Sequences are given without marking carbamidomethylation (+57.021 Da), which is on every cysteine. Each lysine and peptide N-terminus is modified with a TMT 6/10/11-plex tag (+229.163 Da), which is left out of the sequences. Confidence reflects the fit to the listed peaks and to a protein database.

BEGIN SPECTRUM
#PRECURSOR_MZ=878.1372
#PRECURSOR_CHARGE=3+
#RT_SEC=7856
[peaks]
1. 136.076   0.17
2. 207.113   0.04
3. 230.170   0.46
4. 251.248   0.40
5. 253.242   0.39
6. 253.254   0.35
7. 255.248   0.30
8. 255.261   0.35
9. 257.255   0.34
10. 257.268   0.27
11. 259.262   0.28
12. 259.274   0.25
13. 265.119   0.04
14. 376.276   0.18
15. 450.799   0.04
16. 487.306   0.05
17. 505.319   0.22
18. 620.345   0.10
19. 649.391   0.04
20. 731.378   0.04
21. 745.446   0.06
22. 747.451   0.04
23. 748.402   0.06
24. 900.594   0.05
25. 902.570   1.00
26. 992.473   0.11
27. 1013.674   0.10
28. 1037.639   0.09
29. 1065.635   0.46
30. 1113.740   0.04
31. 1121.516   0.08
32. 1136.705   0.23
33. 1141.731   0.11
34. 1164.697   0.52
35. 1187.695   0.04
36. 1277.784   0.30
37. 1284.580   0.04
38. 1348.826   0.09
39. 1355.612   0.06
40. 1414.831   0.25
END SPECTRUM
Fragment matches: 376.276: y1 +K, 505.319: y2 +E, 620.345: y3 +D, 748.402: y4 +Q, 992.473: y6 +DE, 1121.516: y7 +E, 1284.580: y8 +Y, 1355.612: y9 +A, 902.570: b4, 1065.635: b5 +Y, 1164.697: b6 +V, 1277.784: b7 +L, 1348.826: b8 +A, 487.306: y2-H2O, 731.378: y4-NH3, 1037.639: a5, 1136.705: a6, 136.076: Imm-Y, 230.170: whole tag
Proposed peptide: SKIDYVLAYEDEQDEK
Confidence: 0.99
Mods: only the fixed ones
Molecular formula: C109[13C]12H189N22[15N]3O39
Calculated monoisotopic mass: 2631.3888 Da
Explained intensity: 53%
Bonds covered: 11 of 15
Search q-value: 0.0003
Protein's organism: Mytilus galloprovincialis
Neutral mass: 2631.390 Da
Residues whose order the peaks leave open: S1-D4, D11-E12

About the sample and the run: This one is from Mytilus galloprovincialis. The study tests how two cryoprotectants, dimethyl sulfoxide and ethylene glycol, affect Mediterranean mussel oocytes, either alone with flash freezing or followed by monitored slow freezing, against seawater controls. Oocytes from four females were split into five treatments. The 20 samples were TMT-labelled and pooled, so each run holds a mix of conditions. Digestion: trypsin. Run on LTQ Orbitrap Elite.